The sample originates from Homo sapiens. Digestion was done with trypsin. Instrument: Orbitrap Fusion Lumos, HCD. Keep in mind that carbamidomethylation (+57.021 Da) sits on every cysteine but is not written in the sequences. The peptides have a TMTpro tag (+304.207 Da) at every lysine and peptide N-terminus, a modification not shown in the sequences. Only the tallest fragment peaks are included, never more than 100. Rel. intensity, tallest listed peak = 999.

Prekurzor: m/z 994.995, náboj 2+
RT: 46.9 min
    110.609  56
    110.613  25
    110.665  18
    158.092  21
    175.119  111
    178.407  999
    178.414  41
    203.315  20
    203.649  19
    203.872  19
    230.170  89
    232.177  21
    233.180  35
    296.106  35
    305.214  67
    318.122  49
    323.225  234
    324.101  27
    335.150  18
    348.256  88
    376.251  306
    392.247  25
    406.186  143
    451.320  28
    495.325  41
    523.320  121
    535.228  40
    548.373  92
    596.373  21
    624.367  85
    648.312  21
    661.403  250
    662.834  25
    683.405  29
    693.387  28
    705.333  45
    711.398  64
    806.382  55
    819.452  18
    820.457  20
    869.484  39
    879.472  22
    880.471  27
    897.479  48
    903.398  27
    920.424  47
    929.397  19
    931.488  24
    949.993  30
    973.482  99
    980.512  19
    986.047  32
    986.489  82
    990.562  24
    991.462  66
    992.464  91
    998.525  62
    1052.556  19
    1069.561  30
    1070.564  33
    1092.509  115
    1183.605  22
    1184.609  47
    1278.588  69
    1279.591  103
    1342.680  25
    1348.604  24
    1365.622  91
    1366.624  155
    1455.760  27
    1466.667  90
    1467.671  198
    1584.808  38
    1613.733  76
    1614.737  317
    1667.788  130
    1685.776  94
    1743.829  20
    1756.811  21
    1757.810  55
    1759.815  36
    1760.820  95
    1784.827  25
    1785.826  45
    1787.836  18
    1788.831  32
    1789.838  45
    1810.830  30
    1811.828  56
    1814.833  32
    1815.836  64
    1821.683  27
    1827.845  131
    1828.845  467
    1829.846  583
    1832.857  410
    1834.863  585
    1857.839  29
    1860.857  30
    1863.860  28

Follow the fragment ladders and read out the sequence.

The neutral mass calculated from the precursor m/z 994.995 and charge 2+ is 1987.975 Da.

For the y series, read from the C-terminus and start from water plus a proton (19.018):
y1 175.119: +156.101 = R
y2 335.150: +160.031 = C(+57.02)
y3 406.186: +71.036 = A
y4 535.228: +129.042 = E
y5 648.312: +113.084 = L/I
y6 705.333: +57.021 = G
y7 806.382: +101.049 = T
y8 920.424: +114.042 = N
y9 991.462: +71.038 = A
y10 1092.509: +101.047 = T
y11 1278.588: +186.079 = W
y12 1365.622: +87.034 = S
y13 1466.667: +101.045 = T
y14 1613.733: +147.066 = F
Subtract the last y ion from the whole peptide (MH+): 375.25 = A with the terminal +304.21

Reading the b ions from the N-terminus, with a proton (1.007) as the start:
b1 376.251: +375.244 = A with the terminal +304.21
b2 523.320: +147.069 = F
b3 624.367: +101.047 = T
b4 711.398: +87.031 = S
b5 897.479: +186.081 = W
b6 998.525: +101.046 = T
b7 1069.561: +71.036 = A
b8 1183.605: +114.044 = N

So the match is AFTSWTANTGIEACR, and its mass works out to 1987.975 Da. The masses do not tell L from I, so that choice is not read from the ladders.

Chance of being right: 0.99
Peak identities:
mz,ion
376.251,b1
406.186,y3
523.320,b2
1092.509,y10
175.119,y1
1279.591,y11 iso1
1365.622,y12
1466.667,y13
348.256,a1
624.367,b3
1613.733,y14
1278.588,y11
305.214,intact tag
991.462,y9
711.398,b4
998.525,b6
806.382,y7
318.122,y2-NH3
897.479,b5
920.424,y8
705.333,y6
495.325,a2
535.228,y4
869.484,a5
1070.564,b7 iso1
1069.561,b7
683.405,a4
693.387,b4-H2O
903.398,y8-NH3
1348.604,y12-NH3
879.472,b5-H2O
1183.605,b8
158.092,y1-NH3
648.312,y5
596.373,a3
980.512,b6-H2O
335.150,y2